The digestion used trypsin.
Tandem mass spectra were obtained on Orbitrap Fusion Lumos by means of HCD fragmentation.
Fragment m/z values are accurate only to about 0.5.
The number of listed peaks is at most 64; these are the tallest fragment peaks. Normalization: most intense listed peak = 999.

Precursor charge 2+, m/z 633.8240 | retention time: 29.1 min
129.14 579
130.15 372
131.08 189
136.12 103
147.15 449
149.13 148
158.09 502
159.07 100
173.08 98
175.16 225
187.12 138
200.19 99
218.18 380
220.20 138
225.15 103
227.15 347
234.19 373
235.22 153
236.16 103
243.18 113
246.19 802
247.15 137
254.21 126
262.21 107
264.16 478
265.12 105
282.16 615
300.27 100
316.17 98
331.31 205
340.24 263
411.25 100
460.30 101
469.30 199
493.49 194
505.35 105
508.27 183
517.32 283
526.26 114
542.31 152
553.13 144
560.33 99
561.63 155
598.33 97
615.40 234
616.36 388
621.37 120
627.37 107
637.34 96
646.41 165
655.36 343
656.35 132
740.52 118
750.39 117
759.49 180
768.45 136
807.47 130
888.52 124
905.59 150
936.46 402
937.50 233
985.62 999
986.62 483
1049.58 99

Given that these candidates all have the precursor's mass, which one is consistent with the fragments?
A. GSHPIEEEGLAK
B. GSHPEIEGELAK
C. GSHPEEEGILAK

Answer: B (GSHPEIEGELAK).

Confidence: almost certain, 99%
Peak identities: y1-H2O (129.14), y1 (147.15), y2-H2O (200.19), y2 (218.18), a3 (254.21), b3-H2O (264.16), b3 (282.16), y3 (331.31), y4 (460.30), y9++ (493.49), b5 (508.27), y5 (517.32), b6 (621.37), y6 (646.41), b7 (750.39), y7 (759.49), b8 (807.47), y8 (888.52), b9 (936.46), b9 iso1 (937.50), y9 (985.62), y9 iso1 (986.62), b10 (1049.58)